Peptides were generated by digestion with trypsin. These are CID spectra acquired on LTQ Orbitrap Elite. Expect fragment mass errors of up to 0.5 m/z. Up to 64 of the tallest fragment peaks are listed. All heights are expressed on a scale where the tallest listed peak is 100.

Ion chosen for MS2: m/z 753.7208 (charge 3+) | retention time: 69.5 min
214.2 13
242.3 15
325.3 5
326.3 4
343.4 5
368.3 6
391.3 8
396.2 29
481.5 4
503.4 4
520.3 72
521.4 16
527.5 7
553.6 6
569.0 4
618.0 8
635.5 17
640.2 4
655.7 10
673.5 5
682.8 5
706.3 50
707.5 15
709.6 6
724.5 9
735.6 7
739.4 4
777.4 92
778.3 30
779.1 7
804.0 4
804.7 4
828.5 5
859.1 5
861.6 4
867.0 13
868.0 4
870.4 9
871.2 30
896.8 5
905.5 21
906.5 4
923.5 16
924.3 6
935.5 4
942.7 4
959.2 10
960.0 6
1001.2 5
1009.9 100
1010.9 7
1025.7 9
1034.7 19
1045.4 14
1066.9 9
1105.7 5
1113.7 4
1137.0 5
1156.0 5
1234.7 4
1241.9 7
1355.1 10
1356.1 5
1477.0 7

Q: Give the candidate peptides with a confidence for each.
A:
1. [+57.0215]-LATALQKLEEAEKAADESER: fairly confident, 85%

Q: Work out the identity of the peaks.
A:
  391.3 y3+
  520.3 y4+
  635.5 y5+
  706.3 y6+
  777.4 y7+
  905.5 y8+
  1105.7 y10+
  553.6 y10++
  1234.7 y11+
  618.0 y11++
  867.0 y15++
  923.5 y16++
  959.2 y17++
  1009.9 y18++
  1045.4 y19++
  242.3 b2+
  343.4 b3+
  527.5 b5+
  655.7 b6+
  1025.7 b9+
  870.4 b16++
  325.3 b3-H2O+
  569.0 b10-H2O++
  861.6 b16-H2O++
  214.2 a2+
  1034.7 y9+ or b19-NH3++
  521.4 y4+ M+1
  707.5 y6+ M+1
  778.3 y7+ M+1
  906.5 y8+ M+1